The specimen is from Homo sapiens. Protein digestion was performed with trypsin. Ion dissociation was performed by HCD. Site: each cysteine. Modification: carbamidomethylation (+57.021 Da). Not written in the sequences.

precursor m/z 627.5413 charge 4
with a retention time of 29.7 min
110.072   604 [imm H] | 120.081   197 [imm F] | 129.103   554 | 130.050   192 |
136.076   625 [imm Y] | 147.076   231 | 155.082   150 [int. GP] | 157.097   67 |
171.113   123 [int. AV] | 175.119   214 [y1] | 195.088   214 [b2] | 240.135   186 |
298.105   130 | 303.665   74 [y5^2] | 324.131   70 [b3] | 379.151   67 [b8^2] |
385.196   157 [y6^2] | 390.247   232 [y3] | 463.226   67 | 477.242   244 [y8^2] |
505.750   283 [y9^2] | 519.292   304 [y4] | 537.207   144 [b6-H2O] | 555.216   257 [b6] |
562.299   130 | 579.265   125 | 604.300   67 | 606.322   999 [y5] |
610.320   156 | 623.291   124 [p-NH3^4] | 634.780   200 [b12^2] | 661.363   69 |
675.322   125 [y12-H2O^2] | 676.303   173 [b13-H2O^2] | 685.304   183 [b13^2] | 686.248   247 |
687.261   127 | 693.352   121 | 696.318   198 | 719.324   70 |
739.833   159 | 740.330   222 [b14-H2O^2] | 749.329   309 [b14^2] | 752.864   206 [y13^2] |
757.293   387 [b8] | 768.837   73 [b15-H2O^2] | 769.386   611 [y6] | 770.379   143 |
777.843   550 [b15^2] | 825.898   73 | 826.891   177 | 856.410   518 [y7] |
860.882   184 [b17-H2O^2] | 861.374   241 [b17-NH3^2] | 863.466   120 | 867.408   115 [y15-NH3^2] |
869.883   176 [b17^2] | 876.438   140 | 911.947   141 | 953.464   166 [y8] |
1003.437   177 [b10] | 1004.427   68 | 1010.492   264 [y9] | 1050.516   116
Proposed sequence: HGESGSMAVFHQTQGPSYSESKR
Estimated confidence: almost certain, 99%
Molecular formula: C105H159N33O37S
Precursor error: +2.6 ppm
Explained intensity: 72%
Bond coverage: 15 of 22
Taxon: Homo sapiens
Observed mass: 2506.136 Da
Residues the ladder does not order: H1-G2, S4-S6, M7-A8, V9-F10, H11-Q12, S21-K22